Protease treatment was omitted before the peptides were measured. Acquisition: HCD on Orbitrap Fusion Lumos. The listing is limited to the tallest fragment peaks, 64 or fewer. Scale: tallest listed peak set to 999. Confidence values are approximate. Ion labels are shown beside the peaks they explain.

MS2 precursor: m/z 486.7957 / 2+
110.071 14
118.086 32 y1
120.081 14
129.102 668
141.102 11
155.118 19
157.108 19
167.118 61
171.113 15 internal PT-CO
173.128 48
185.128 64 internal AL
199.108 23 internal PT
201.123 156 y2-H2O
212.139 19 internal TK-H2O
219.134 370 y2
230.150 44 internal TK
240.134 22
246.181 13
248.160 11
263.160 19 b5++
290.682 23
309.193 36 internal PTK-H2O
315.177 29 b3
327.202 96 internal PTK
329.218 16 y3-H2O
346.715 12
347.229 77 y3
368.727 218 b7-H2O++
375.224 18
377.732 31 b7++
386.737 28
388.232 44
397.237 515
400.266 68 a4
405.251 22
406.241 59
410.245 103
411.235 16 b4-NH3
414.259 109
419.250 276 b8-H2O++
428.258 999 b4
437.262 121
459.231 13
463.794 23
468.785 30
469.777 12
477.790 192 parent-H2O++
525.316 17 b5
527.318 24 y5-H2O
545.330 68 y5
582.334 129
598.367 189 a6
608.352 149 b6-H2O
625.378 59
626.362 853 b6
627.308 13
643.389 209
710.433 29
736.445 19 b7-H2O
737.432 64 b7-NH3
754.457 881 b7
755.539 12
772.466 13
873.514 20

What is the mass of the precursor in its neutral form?
(m/z − 1.00728) × 2 = 971.577 Da.

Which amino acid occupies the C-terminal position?
That is valine (V).

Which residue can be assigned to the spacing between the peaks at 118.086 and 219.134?
Difference 101.048, in line with threonine (T) (residue mass 101.048).

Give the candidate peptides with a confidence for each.
RSALPTKTV (almost certain)

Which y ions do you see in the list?
y1, y2, y3 and y5.